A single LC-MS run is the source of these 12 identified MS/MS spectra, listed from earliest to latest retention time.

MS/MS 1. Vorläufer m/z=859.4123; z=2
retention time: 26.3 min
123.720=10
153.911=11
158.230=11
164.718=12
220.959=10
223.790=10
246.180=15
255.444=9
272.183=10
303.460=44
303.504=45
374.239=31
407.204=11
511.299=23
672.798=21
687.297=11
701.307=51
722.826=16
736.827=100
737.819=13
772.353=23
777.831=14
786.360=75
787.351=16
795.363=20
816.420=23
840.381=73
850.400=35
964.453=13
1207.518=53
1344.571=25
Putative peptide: SYREEEVANEHGAVK (prob. 99%)
Organism: Drosophila melanogaster; Neutral mass: 1716.810 Da; Residues whose order the peaks leave open: S1-R3, E4-A8, N9-E10
Peak identities: 246.18 (y2) | 374.24 (y4) | 407.20 (b3) | 511.30 (y5) | 672.80 (b11^2+) | 701.31 (b12^2+) | 736.83 (b13^2+) | 777.83 (b14-17^2+) | 786.36 (b14^2+) | 850.40 (precursor-18^2+) | 964.45 (b8) | 1207.52 (b10) | 1344.57 (b11)

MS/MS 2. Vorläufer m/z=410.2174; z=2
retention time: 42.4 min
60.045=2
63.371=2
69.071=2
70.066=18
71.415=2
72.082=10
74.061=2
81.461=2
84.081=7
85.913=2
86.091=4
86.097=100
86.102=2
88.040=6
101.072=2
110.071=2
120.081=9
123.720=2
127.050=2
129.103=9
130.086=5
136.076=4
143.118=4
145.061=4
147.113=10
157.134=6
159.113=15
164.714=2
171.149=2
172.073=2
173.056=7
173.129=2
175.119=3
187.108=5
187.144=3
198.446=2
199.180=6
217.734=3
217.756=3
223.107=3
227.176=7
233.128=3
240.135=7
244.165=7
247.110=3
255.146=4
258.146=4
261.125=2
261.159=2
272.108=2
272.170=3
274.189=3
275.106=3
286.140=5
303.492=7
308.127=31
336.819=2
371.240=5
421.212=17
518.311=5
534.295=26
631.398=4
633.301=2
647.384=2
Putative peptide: DGILLC[+58.0055]K (prob. 90%)
Neutral mass: 818.420 Da
Peak identities: 84.08 (imm. K-17) | 86.10 (imm. L/I) | 88.04 (a1) | 129.10 (y1-18) | 130.09 (y1-17) | 145.06 (a2) | 147.11 (y1) | 173.06 (b2) | 199.18 (internal IL-28) | 227.18 (internal IL) | 247.11 (internal LC[+58.0055]-28) | 258.15 (a3) | 275.11 (internal LC[+58.0055]) | 286.14 (b3) | 308.13 (y2) | 421.21 (y3) | 534.30 (y4) | 647.38 (y5)

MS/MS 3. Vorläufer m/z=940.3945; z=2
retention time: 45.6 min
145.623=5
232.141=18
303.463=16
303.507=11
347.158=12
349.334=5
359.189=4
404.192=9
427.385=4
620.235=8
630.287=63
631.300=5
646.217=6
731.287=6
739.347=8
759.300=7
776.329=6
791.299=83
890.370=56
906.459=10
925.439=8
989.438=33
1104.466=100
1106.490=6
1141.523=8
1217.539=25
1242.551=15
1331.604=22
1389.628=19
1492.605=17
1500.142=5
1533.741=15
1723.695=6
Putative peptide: GVSGSC[+58.0055]NIDVVC[+58.0055]PEGDGR (prob. 90%)
Organism: Achromobacter lyticus; Neutral mass: 1878.774 Da
Peak identities: 232.14 (y2) | 404.19 (y4) | 630.29 (y6) | 646.22 (b7-17) | 759.30 (b8-17) | 776.33 (b8) | 791.30 (y7) | 890.37 (y8) | 989.44 (y9) | 1104.47 (y10) | 1217.54 (y11) | 1331.60 (y12) | 1492.61 (y13) | 1723.70 (y16)

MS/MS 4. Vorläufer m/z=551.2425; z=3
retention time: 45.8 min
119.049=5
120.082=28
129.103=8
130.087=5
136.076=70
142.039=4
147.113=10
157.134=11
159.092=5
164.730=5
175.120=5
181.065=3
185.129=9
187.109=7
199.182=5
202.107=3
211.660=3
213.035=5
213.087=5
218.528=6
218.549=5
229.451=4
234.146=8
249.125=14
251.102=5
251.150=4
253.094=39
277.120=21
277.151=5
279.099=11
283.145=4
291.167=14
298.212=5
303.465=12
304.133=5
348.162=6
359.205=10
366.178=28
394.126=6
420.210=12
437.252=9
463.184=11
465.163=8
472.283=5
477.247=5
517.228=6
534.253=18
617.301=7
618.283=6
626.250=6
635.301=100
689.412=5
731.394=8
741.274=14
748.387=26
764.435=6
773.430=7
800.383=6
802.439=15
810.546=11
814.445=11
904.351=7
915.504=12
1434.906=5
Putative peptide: FEADYDYITNEGSK (prob. 99%)
Neutral mass: 1650.706 Da; Residues whose order the peaks leave open: F1-E2, A3-D4
Peak identities: 120.08 (imm. F) | 129.10 (y1-18) | 130.09 (y1-17) | 136.08 (imm. Y) | 147.11 (y1) | 234.15 (y2) | 249.13 (a2) | 251.10 (internal DY-28) | 277.12 (b2) | 279.10 (internal DY) | 291.17 (y3) | 394.13 (internal DYD) | 420.21 (y4) | 463.18 (b4) | 465.16 (internal ADYD) | 517.23 (y5-17) | 534.25 (y5) | 626.25 (b5) | 635.30 (y6) | 741.27 (b6) | 748.39 (y7)

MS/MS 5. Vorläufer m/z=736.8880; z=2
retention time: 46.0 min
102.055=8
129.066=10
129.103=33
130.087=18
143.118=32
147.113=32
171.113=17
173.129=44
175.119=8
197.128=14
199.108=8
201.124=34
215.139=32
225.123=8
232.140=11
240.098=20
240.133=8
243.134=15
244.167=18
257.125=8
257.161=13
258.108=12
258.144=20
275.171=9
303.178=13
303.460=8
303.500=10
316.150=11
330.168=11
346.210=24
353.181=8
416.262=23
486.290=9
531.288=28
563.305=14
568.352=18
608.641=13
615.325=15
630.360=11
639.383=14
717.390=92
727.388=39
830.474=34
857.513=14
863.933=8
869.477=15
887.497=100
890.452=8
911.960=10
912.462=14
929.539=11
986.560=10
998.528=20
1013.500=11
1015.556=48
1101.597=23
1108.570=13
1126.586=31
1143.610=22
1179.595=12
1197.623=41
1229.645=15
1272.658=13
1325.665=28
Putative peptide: SLEQQGISVDLAGR (prob. 99%)
Organism: Drosophila melanogaster; Neutral mass: 1471.761 Da; Residues whose order the peaks leave open: S1-L2
Peak identities: 102.06 (imm. E) | 129.07 (internal AG) | 143.12 (internal GI-28) | 171.11 (internal GI) | 173.13 (a2) | 175.12 (y1) | 201.12 (b2) | 215.14 (internal LE-28) | 225.12 (internal LE-18) | 232.14 (y2) | 240.10 (internal EQ-18) | 240.13 (internal GIS-18) | 243.13 (internal LE) | 257.13 (internal QQ) | 258.11 (internal EQ) | 258.14 (internal GIS) | 303.18 (y3) | 330.17 (b3) | 416.26 (y4) | 531.29 (y5) | 563.31 (y11-18^2+) | 630.36 (y6) | 717.39 (y7) | 830.47 (y8) | 869.48 (y9-18) | 887.50 (y9) | 998.53 (y10-17) | 1015.56 (y10) | 1126.59 (y11-17) | 1143.61 (y11) | 1272.66 (y12)

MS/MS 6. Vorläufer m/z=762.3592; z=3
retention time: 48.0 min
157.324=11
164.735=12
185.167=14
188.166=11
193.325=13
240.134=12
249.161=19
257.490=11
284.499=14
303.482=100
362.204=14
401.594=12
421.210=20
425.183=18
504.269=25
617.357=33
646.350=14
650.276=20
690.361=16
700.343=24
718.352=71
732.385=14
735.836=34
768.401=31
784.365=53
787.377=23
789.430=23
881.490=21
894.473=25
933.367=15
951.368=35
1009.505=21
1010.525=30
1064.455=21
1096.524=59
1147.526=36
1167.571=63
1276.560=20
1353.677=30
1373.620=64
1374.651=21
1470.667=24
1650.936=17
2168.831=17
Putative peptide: LYQGAGGAPPPEGGDDADLKDEL (prob. 90%)
Organism: Drosophila melanogaster; Neutral mass: 2284.056 Da; Residues whose order the peaks leave open: L1-A8, G13-A17, K20-L23
Peak identities: 249.16 (a2) | 421.21 (internal PPPE) | 504.27 (y4) | 617.36 (y5) | 690.36 (a8) | 700.34 (b8-18) | 718.35 (b8) | 732.39 (y6) | 735.84 (y14^2+) | 784.37 (y15^2+) | 1009.51 (b11) | 1147.53 (y11) | 1276.56 (y12) | 1373.62 (y13) | 1470.67 (y14)

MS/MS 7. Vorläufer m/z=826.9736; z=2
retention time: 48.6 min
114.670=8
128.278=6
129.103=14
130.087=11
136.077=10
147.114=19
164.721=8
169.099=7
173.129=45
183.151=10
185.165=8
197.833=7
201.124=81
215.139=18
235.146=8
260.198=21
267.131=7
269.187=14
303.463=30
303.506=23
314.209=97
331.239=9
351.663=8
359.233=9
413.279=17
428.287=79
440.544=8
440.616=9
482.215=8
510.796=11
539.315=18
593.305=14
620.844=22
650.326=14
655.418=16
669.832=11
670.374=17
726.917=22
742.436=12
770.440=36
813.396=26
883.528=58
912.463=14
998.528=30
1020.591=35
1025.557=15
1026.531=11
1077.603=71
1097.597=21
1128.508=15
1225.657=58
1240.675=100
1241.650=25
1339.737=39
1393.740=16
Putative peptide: TVLVYGHLDVQPALK (prob. 99%)
Organism: Drosophila melanogaster; Neutral mass: 1651.933 Da; Residues whose order the peaks leave open: T1-V2
Peak identities: 129.10 (y1-18) | 130.09 (y1-17) | 136.08 (imm. Y) | 147.11 (y1) | 169.10 (internal PA) | 173.13 (a2) | 201.12 (b2) | 260.20 (y2) | 314.21 (b3) | 331.24 (y3) | 413.28 (b4) | 428.29 (y4) | 510.80 (y9^2+) | 539.32 (y10^2+) | 620.84 (y11^2+) | 655.42 (y6) | 670.37 (y12^2+) | 726.92 (y13^2+) | 770.44 (y7) | 883.53 (y8) | 998.53 (b9) | 1020.59 (y9) | 1077.60 (y10) | 1097.60 (b10) | 1225.66 (b11) | 1240.68 (y11) | 1339.74 (y12) | 1393.74 (b13)

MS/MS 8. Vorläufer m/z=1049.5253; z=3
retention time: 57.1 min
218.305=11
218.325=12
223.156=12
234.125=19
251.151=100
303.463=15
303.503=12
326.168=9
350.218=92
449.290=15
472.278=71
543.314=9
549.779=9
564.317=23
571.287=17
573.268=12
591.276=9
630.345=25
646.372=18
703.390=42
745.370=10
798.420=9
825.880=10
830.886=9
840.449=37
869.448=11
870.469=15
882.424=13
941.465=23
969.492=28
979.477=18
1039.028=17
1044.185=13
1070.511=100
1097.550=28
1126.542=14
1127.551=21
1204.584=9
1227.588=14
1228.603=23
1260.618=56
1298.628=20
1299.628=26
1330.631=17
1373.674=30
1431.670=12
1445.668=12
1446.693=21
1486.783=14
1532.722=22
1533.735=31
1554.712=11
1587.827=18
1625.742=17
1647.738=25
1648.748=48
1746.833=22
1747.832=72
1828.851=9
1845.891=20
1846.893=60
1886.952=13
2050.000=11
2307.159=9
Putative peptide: DRLADEQLEPYTQTLLYQEHGPFQVR (prob. 99%)
Neutral mass: 3145.554 Da; Residues whose order the peaks leave open: D1-D5, E6-L8, P10-Y11, F23-R26
Peak identities: 571.29 (b5) | 591.28 (internal PYTQT) | 646.37 (y5) | 703.39 (y6) | 830.89 (b14^2+) | 840.45 (y7) | 941.47 (b8) | 969.49 (y8) | 1039.03 (y17^2+) | 1070.51 (b9) | 1097.55 (y9) | 1260.62 (y10) | 1299.63 (b22^2+) | 1330.63 (b11) | 1431.67 (b12) | 1486.78 (y12) | 1587.83 (y13) | 1886.95 (b16) | 2050.00 (b17)

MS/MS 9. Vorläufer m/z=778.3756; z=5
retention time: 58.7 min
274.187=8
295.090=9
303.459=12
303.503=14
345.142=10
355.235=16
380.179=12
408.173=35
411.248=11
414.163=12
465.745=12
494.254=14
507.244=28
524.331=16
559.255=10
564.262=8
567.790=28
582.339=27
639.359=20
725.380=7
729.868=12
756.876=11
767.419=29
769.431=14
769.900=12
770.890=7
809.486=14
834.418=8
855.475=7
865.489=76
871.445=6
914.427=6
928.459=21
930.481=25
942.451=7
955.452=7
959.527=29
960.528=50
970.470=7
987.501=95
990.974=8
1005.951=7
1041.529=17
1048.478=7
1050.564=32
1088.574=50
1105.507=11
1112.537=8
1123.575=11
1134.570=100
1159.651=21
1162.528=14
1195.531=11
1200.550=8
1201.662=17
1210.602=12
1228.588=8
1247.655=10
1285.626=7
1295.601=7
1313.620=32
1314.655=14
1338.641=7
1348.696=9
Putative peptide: ADINNDALTFHPAM(+15.99)AHQIFGETETIFGYQDLHVR (prob. 90%)
Neutral mass: 3886.842 Da; Residues whose order the peaks leave open: A1-H11, P12-E23, V33-R34
Peak identities: 274.19 (y2) | 411.25 (y3) | 465.75 (y7^2+) | 494.25 (y8^2+) | 524.33 (y4) | 567.79 (y9^2+) | 639.36 (y5) | 767.42 (y6) | 930.48 (y7) | 970.47 (y8-17) | 987.50 (y8) | 1134.57 (y9) | 1195.53 (b11-17) | 1247.66 (y10) | 1338.64 (y23^2+) | 1348.70 (y11)

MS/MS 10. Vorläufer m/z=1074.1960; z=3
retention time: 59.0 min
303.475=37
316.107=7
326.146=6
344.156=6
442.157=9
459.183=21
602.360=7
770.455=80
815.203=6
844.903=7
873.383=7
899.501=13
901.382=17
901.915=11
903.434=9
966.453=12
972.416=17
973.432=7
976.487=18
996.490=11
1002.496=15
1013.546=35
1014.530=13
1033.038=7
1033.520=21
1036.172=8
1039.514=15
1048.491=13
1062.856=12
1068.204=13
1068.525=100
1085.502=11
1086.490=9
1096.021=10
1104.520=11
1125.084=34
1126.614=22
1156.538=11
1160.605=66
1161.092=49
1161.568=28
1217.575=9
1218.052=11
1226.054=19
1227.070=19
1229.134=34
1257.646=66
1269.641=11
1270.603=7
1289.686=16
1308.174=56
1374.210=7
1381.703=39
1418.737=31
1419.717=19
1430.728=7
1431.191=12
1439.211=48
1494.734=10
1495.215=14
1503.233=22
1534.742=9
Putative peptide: NTQDFTGHALALFRDDEYLNEPAVNTIR (prob. 99%)
Organism: Drosophila melanogaster; Neutral mass: 3219.566 Da; Residues whose order the peaks leave open: N1-T2, F13-D16, P22-A23, V24-R28
Peak identities: 326.15 (b3-18) | 344.16 (b3) | 442.16 (b4-17) | 459.18 (b4) | 602.36 (y5) | 770.46 (y7) | 873.38 (a8) | 899.50 (y8) | 901.38 (b8) | 901.92 (b16^2+) | 966.45 (b17^2+) | 972.42 (b9) | 976.49 (y16^2+) | 1002.50 (y26^3+) | 1013.55 (y9) | 1033.04 (y17^2+) | 1068.20 (precursor-18^3+) | 1068.53 (y18^2+) | 1085.50 (b10) | 1096.02 (b19-17^2+) | 1104.52 (b19^2+) | 1125.08 (y19^2+) | 1126.61 (y10) | 1156.54 (b11) | 1160.61 (y20^2+) | 1217.58 (b21-17^2+) | 1226.05 (b21^2+) | 1229.13 (y21^2+) | 1257.65 (y22^2+) | 1269.64 (b12) | 1289.69 (y11) | 1308.17 (y23^2+) | 1381.70 (y24^2+) | 1418.74 (y12) | 1439.21 (y25^2+) | 1494.73 (y26-17^2+) | 1503.23 (y26^2+)

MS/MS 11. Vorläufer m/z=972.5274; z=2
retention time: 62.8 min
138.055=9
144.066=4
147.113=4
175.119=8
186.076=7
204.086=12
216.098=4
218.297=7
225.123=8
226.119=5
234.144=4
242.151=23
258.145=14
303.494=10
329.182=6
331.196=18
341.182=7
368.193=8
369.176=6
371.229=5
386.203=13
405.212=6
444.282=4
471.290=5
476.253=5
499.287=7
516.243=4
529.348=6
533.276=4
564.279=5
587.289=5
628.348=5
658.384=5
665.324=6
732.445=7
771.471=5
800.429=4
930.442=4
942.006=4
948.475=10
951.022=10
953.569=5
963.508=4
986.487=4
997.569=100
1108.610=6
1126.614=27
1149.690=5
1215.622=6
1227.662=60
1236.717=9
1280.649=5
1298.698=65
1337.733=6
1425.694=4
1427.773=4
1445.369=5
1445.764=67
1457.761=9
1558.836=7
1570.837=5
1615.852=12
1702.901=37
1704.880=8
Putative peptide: IQSGLFATEPELEQLIR (prob. 99%)
Neutral mass: 1943.040 Da; Residues whose order the peaks leave open: I1-Q2, P10-E11, Q14-I16
Peak identities: 175.12 (y1) | 216.10 (internal QS) | 225.12 (b2-17) | 242.15 (b2) | 258.15 (internal SGL) | 329.18 (b3) | 368.19 (b4-18) | 369.18 (b4-17) | 386.20 (b4) | 405.21 (internal SGLF) | 471.29 (a5) | 499.29 (b5) | 529.35 (y4) | 628.35 (b6-18) | 658.38 (y5) | 771.47 (y6) | 800.43 (b8-18) | 997.57 (y8) | 1108.61 (y9-18) | 1126.61 (y9) | 1227.66 (y10) | 1298.70 (y11) | 1445.76 (y12) | 1558.84 (y13) | 1615.85 (y14) | 1702.90 (y15)

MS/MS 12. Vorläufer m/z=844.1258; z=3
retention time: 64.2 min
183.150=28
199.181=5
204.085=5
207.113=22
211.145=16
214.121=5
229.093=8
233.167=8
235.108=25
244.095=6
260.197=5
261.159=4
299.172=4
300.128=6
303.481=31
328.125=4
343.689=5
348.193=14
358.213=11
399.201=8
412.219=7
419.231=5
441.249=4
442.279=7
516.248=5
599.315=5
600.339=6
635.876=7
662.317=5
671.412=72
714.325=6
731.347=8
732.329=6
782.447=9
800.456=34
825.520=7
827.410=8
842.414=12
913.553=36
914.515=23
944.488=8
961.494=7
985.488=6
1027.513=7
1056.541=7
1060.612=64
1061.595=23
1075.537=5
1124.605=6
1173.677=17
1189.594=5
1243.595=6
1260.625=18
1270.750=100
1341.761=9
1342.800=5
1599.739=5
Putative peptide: SFLANESIVNNAPIFIEPNSLLK (prob. 99%)
Organism: Drosophila melanogaster; Neutral mass: 2529.356 Da; Residues whose order the peaks leave open: S1-F2, N5-E6, S7-V9, P18-L21, L22-K23
Peak identities: 183.15 (internal PI-28) | 207.11 (a2) | 211.15 (internal PI) | 214.12 (internal VN) | 229.09 (internal NN) | 233.17 (internal FL-28) | 235.11 (b2) | 244.10 (internal NE) | 260.20 (y2) | 261.16 (internal FL) | 299.17 (internal LAN) | 348.19 (b3) | 358.21 (internal PIF) | 399.20 (internal VNNA) | 412.22 (internal PNSL) | 419.23 (b4) | 441.25 (internal IVNN) | 516.25 (b5-17) | 600.34 (internal PIFIE) | 635.88 (y11^2+) | 662.32 (b6) | 671.41 (y6) | 731.35 (b7-18) | 732.33 (b7-17) | 782.45 (y7-18) | 800.46 (y7) | 913.55 (y8) | 944.49 (b9-17) | 961.49 (b9) | 1060.61 (y9) | 1075.54 (b10) | 1173.68 (y10) | 1189.59 (b11) | 1243.60 (b12-17) | 1260.63 (b12) | 1270.75 (y11) | 1341.76 (y12)

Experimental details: Sample from Drosophila melanogaster. Sample details: material: cultured cells; medium: Schneider's Drosophila medium; time: 48 h. Peptides were generated by digestion with trypsin. The mass spectrometer used was Q Exactive HF, with HCD as the fragmentation method.